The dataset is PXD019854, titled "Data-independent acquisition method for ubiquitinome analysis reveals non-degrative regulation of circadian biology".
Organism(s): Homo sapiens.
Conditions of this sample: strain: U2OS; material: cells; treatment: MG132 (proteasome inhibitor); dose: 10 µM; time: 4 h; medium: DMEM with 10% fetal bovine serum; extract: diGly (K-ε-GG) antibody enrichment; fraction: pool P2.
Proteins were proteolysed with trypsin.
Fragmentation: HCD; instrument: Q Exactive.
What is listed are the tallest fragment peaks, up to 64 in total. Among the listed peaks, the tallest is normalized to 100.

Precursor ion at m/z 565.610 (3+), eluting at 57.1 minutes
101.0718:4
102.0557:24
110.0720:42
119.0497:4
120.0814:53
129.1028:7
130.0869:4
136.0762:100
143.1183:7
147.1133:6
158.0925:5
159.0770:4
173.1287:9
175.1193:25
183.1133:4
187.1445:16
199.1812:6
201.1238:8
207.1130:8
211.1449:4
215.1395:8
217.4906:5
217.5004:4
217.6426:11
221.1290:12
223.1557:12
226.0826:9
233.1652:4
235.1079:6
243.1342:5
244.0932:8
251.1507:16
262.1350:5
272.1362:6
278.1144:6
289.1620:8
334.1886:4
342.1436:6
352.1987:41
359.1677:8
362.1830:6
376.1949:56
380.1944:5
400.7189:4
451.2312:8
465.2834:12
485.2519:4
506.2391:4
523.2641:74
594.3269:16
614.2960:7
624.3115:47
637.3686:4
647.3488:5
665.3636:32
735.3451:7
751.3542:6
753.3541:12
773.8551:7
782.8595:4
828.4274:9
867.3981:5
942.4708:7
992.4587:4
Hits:
- TLHIEAYNETFSNR, 99%
Molecular formula: C74H111N21O25
Calculated mass: 1693.8060 Da
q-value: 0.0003
From protein: SEC14-like protein 1 (SEC14L1, Q92503)
Organism: Homo sapiens
Measured neutral mass: 1693.808 Da
Stretches of unproven order: T1-L2
Ion assignments:
102.06: imm(E)
110.07: imm(H)
120.08: imm(F)
136.08: imm(Y)
158.09: y(1)-NH3
175.12: y(1)
187.14: a(2)
207.11: internal AY-CO
215.14: b(2)
223.16: internal LH-CO
226.08: internal NE-H2O
235.11: internal AY
243.13: internal IE
244.09: internal NE
251.15: internal LH
262.14: y(4)++
272.14: y(2)-NH3
278.11: internal YN
289.16: y(2)
334.19: b(3)-H2O
352.20: b(3)
359.17: y(3)-NH3
362.18: internal HIE-H2O
376.19: y(3)
380.19: internal HIE
451.23: internal HIEA
465.28: b(4)
506.24: y(4)-NH3
523.26: y(4)
594.33: b(5)
624.31: y(5)
637.37: a(6)
647.35: b(6)-H2O
665.36: b(6)
735.35: y(6)-H2O
753.35: y(6)
828.43: b(7)
867.40: y(7)
942.47: b(8)